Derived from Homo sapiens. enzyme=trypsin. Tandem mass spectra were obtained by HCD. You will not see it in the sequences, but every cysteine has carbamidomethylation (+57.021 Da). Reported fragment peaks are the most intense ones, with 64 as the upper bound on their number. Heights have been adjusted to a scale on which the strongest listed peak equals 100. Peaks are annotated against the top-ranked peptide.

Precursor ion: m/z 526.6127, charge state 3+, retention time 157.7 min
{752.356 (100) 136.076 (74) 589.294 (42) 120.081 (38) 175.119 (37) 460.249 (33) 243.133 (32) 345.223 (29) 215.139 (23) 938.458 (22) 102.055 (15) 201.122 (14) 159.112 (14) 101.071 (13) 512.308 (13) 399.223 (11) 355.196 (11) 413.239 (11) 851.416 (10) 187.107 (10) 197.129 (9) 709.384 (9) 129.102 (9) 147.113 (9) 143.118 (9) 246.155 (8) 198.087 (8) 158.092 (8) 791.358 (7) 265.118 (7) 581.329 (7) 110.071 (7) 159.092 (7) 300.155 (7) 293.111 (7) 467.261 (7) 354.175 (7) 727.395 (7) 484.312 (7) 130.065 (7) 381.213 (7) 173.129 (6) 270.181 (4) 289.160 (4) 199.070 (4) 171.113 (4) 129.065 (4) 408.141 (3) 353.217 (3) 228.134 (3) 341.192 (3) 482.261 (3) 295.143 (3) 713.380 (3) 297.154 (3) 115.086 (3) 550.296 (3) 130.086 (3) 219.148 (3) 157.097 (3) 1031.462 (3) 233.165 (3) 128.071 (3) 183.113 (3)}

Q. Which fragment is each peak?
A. 175.119 is y1, 246.155 is y2, 345.223 is y3, 460.249 is y4, 589.294 is y5, 752.356 is y6, 851.416 is y7, 938.458 is y8, 243.133 is b2, 413.239 is b4, 512.308 is b5, 727.395 is b7, 158.092 is y1-NH3, 709.384 is b7-H2O, 215.139 is a2, 484.312 is a5, 129.102 is internal GV-CO, 143.118 is internal IG-CO, 157.097 is internal GV, 159.112 is internal SV-CO, 171.113 is internal IG, 187.107 is internal SV, 228.134 is internal VQ, 265.118 is internal YE-CO, 270.181 is internal IGV, 293.111 is internal YE, 300.155 is internal EIG, 399.223 is internal EIGV, 408.141 is internal YED, 101.071 is imm(Q), 102.055 is imm(E), 136.076 is imm(Y)

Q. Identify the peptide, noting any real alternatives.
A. LEIGVQSVYEDVAR
Probability correct: 0.99

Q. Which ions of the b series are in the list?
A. b2, b4, b5 and b7.

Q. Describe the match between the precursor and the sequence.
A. m/z (calc) = 526.6105; error = +4.2 ppm.

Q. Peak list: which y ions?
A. y1, y2, y3, y4, y5, y6, y7 and y8.

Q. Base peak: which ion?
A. That's y6 at m/z 752.356, in other words the last 6 residues (YEDVAR), charge 1+.